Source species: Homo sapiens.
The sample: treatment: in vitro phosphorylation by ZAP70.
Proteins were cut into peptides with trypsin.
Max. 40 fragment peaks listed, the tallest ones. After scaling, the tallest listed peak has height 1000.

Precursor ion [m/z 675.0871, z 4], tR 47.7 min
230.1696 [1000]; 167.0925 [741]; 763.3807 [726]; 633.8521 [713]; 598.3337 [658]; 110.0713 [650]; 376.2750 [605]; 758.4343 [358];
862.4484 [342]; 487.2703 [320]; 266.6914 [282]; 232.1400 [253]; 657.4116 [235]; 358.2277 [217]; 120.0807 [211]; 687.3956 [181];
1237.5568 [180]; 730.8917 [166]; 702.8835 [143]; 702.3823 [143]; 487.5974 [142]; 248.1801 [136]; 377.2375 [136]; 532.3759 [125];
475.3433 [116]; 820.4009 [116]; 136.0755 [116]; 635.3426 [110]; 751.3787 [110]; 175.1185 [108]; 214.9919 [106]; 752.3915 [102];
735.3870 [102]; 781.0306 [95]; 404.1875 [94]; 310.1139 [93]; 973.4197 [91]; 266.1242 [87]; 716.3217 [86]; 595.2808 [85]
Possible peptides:
- [+229.1629]-QEFEVMEDH[+57.0215]AGTYGLGDRK[+229.1629], probability 75%
- other, probability 25%
Measured neutral mass: 2696.319 Da
Marked peaks: 110.0713 -> immonium H, 120.0807 -> immonium F, 136.0755 -> immonium Y, 230.1696 -> intact tag, 266.1242 -> int. H[+57.0215]A, 266.6914 -> y2++, 310.1139 -> int. DH[+57.0215], 358.2277 -> b1, 376.2750 -> y1, 487.2703 -> b2, 487.5974 -> y11+++, 532.3759 -> y2, 598.3337 -> y9++, 633.8521 -> y10++, 687.3956 -> y4-NH3, 716.3217 -> b9++, 730.8917 -> y11++, 735.3870 -> a4, 763.3807 -> b4, 862.4484 -> b5, 1237.5568 -> b8